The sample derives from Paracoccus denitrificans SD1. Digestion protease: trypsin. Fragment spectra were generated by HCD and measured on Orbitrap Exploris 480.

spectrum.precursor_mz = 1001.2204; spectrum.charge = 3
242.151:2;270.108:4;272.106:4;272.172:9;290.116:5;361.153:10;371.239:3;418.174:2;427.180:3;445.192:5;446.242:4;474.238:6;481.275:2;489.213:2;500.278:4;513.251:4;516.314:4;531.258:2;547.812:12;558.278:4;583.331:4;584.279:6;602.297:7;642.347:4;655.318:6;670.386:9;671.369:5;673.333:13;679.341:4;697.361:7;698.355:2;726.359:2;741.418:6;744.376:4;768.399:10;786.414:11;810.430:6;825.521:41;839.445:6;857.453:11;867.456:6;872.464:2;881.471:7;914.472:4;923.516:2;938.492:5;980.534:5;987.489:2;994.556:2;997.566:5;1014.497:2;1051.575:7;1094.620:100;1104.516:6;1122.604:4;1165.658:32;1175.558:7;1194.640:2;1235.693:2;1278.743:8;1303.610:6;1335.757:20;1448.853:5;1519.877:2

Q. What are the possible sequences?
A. ASMAIGAALAGPALASEALGLAPGDPVLLVER (high)

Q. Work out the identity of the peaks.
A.
516.314,y4
825.521,y7
997.566,y9
1094.620,y10
547.812,y10++
1165.658,y11
583.331,y11++
1278.743,y12
1335.757,y13
1448.853,y14
1519.877,y15
290.116,b3
361.153,b4
474.238,b5
531.258,b6
602.297,b7
673.333,b8
786.414,b9
857.453,b10
914.472,b11
923.516,y8-NH3
980.534,y9-NH3
272.106,b3-H2O
513.251,b6-H2O
655.318,b8-H2O
768.399,b9-H2O
839.445,b10-H2O
446.242,a5
242.151,int. AIG
270.108,int. PGD